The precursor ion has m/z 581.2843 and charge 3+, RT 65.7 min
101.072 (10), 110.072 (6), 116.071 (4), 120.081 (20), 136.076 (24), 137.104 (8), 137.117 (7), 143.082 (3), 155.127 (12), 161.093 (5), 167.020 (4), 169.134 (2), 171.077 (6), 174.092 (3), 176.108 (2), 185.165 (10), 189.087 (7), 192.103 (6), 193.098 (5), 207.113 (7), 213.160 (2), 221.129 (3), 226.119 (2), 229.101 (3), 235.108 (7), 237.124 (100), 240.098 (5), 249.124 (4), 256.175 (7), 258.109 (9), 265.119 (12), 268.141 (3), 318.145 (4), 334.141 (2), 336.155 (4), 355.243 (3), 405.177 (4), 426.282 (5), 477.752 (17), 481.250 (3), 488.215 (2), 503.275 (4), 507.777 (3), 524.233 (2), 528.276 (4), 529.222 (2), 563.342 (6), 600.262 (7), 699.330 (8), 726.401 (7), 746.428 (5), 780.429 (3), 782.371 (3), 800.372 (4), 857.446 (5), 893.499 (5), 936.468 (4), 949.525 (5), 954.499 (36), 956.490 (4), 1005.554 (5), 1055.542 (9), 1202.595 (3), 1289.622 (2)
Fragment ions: a2 at 237.124 | y8 at 954.499 | Imm-Y at 136.076 | Imm-F at 120.081 | y8²⁺ at 477.752 | y1 at 155.127 | b2 at 265.119 | y9 at 1055.542 | int(PMYHAV) at 699.330 | int(SF) at 235.108 | y1-H2O at 137.117 | int(SF-CO) at 207.113 | y2 at 256.175 | int(PMYHA) at 600.262 | y6 at 726.401 | int(ST) at 189.087 | y5 at 563.342 | int(ST-H2O) at 171.077 | Imm-H at 110.072 | int(ST-CO) at 161.093 | y7 at 857.446 | y4 at 426.282 | int(FT) at 249.124 | int(TSF) at 336.155 | y9²⁺ at 528.276 | int(TSF-H2O) at 318.145 | int(PM) at 229.101 | int(FT-CO) at 221.129 | y3 at 355.243 | b3-H2O at 334.141 | int(PMYH) at 529.222
Putative IDs:
  TYSTSFTPMYHAVTK[Label:13C(6)15N(2)] (0.99)
Modified residues: a heavy SILAC label on K15; Molecular formula: C73[13C]6H116N16[15N]2O24S; Monoisotopic mass: 1740.8273 Da; Cleavages seen: 10 of 14; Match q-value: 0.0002; Protein match: Glutathione reductase, mitochondrial (GSR, P00390); Position in protein: 442-456; Protein's organism: Homo sapiens; Residues the ladder does not order: T1-Y2, S3-F6

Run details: The sample derives from Homo sapiens. Gastric cancer cell lysates mixed with a heavy SILAC-labelled reference proteome, digested, peptides fractionated, and fractions analysed by LC-MS/MS on a Q Exactive. Sample conditions: strain: SNU-1; material: cells; health: stomach cancer; fraction: fraction 7. Proteolytic enzyme: trypsin. Run on Q Exactive, fragmented with HCD.